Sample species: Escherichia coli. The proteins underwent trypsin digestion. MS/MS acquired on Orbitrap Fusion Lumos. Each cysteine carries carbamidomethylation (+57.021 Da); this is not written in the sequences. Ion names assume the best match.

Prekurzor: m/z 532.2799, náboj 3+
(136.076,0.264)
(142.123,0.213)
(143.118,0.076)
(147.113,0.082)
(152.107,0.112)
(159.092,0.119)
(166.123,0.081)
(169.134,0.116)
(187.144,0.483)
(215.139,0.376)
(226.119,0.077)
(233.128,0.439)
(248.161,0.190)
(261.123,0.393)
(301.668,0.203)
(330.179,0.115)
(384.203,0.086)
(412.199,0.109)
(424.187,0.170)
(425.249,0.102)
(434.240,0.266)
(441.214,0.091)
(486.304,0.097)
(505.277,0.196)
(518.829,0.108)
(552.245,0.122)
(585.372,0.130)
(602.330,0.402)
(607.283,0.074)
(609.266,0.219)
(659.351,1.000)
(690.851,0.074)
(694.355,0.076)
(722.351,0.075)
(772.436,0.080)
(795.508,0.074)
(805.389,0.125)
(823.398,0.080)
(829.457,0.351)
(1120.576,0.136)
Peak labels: {"y6": 659.35, "a2": 187.14, "internal PY-CO": 233.13, "y5": 602.33, "internal PY": 261.12, "b2": 215.14, "y8": 829.46, "y3": 434.24, "Y immonium": 136.08, "internal PYYQG": 609.27, "y5^2": 301.67, "y4": 505.28, "y2": 248.16, "internal PYY": 424.19, "y10": 1120.58, "b7-H2O": 805.39, "internal PYYQ": 552.25, "W immonium": 159.09, "y6^2": 330.18, "internal GPAW": 412.20, "y1": 147.11, "y7": 772.44, "b7": 823.40, "internal GPA": 226.12, "internal PYYQGI": 722.35, "y12^2": 690.85}
Match: LTPYYQGIGPAWTK
Match probability: 99%
Could also be: none close
Mods: none
Precursor error: -0.8 ppm
Cleavages seen: 10 of 13
Organism: Escherichia coli
Observed mass: 1593.818 Da
Stretches of unproven order: L1-T2, P3-Y4, Y5-Q6